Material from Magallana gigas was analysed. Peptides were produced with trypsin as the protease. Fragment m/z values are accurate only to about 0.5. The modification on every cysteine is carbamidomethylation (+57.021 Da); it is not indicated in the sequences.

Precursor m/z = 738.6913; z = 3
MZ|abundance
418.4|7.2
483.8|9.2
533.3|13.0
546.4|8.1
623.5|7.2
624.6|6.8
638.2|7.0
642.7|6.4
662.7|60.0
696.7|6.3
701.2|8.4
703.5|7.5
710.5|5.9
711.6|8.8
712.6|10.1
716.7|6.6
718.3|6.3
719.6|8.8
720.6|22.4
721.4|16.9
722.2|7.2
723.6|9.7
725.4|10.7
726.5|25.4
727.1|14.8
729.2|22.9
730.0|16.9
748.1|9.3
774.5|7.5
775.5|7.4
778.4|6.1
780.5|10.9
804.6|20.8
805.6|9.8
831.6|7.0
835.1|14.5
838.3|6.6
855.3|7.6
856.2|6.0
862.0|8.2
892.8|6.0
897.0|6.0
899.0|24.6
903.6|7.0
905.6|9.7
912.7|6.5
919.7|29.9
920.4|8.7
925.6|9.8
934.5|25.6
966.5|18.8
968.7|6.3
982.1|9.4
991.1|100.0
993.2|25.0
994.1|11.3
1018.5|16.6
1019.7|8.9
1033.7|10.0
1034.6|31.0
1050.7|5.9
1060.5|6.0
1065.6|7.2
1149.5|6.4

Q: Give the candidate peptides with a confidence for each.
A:
- HTEEEVLQVMDEDLQALSK (confidence 99%)

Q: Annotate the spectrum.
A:
y4 418.4
b8++ 483.8
b9++ 533.3
y5 546.4
b6 725.4
y7 774.5
b13++ 778.4
b14++ 835.1
b7 838.3
b15++ 899.0
y8 903.6
b16-H2O++ 925.6
b16++ 934.5
b8 966.5
b17-H2O++ 982.1
b17++ 991.1
y9 1018.5
y9 isotope 1019.7
b18++ 1034.6
b9 1065.6
y10 1149.5

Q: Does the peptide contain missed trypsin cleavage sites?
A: It has none.

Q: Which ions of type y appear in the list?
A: y4, y5, y7, y8, y9 and y10.